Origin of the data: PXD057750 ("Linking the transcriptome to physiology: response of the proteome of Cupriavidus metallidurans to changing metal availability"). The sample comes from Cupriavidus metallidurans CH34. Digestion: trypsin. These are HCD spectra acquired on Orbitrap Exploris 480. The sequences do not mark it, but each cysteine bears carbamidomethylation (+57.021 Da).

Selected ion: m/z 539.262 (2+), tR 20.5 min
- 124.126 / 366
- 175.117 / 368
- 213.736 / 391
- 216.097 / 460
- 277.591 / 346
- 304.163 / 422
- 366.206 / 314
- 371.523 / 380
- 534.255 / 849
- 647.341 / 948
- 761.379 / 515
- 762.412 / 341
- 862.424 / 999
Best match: TNTNLTEER
Certainty: 99%
Modified residues: none; Chemical formula: C42H72N14O19; Bond coverage: 6 of 8; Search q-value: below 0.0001; Protein's organism: Cupriavidus metallidurans; Order taken from the database: T1-N2, T6-E7
Annotated peaks: 175.12 y1 +R; 304.16 y2 +E; 534.26 y4 +TE; 647.34 y5 +L; 761.38 y6 +N; 862.42 y7 +T; 216.10 b2 +TN